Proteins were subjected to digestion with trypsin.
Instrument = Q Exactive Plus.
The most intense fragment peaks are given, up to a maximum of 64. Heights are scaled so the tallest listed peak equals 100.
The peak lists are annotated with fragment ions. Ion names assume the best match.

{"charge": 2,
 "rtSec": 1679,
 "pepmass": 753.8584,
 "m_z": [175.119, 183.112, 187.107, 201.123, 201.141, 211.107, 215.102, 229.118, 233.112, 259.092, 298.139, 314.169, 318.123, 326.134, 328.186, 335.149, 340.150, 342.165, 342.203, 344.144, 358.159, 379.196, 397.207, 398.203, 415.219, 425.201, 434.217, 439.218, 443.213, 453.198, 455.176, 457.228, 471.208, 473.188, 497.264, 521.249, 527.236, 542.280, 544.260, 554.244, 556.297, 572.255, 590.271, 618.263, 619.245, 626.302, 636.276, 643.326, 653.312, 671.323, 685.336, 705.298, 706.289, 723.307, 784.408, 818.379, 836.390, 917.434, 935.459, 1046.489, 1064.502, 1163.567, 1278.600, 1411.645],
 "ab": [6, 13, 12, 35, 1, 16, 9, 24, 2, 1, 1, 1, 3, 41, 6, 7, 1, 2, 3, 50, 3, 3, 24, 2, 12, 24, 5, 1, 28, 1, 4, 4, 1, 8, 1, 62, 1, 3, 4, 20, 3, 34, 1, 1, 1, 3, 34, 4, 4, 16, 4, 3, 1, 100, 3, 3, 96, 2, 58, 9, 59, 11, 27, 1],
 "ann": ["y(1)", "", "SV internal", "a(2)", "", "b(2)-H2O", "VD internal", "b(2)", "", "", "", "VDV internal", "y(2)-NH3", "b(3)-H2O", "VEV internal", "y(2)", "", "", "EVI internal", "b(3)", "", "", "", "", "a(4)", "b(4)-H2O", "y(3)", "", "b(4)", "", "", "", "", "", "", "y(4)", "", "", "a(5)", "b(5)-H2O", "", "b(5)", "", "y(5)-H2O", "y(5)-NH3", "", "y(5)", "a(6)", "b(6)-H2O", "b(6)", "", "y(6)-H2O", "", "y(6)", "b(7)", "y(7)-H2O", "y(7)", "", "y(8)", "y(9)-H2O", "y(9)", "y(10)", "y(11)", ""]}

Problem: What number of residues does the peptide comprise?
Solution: It contains 13 residues.

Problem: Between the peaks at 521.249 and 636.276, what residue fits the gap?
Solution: The spacing of 115.027 matches asparagine (N) with deamidation, whose residue mass is 115.027.

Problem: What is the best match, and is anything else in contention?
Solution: EVDVEVISN(+0.98)SVC(+57.02)R [confident]

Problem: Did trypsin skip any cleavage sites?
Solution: It has none.